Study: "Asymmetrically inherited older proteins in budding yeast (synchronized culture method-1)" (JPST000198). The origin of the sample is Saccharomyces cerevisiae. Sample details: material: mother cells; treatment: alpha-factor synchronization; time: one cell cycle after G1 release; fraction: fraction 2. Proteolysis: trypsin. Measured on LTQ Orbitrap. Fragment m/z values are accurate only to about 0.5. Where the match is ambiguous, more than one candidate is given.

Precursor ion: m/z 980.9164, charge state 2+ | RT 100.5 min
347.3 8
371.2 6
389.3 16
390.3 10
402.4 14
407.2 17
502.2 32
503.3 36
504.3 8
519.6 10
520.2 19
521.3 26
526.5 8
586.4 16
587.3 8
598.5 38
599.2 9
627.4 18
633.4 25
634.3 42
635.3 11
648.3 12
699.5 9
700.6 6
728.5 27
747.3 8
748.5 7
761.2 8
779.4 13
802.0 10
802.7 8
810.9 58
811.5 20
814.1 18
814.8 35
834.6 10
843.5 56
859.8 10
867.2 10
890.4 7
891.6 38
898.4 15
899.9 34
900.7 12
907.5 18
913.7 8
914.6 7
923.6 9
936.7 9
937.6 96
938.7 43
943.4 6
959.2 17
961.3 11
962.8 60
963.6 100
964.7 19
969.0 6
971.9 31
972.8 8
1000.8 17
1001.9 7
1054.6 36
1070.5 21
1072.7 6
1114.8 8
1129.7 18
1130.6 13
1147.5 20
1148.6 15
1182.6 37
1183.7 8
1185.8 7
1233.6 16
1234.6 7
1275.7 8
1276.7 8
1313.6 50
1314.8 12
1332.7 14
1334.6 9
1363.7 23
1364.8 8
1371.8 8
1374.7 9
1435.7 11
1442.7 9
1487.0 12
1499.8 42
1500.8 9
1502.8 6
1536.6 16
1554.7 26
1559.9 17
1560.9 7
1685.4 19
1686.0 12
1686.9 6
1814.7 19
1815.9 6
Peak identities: 526.5 is y4, 627.4 is y5, 648.3 is b5, 728.5 is y6, 761.2 is b6-18, 779.4 is b6, 843.5 is y13^2, 890.4 is b7-17, 891.6 is y7, 907.5 is b7, 923.6 is y14^2, 971.9 is precursor-18^2, 1054.6 is y8, 1070.5 is b8, 1182.6 is y9, 1183.7 is y9 isotope, 1233.6 is b9, 1234.6 is b9 isotope, 1313.6 is y10, 1314.8 is y10 isotope, 1334.6 is b10, 1435.7 is b11, 1442.7 is y11, 1499.8 is y12, 1500.8 is y12 isotope, 1686.0 is y13, 1686.9 is y13 isotope
Putative peptide: DC[Carbamidomethyl]WGEMQYYTTLMEK[Label:13C(6)] (0.99)
Formula: C79[13C]6H123N19O28S3
Precursor error: +1.7 ppm
Bond coverage: 11 of 14
Taxon: Saccharomyces cerevisiae
Measured neutral mass: 1959.818 Da
Order taken from the database: L12-K15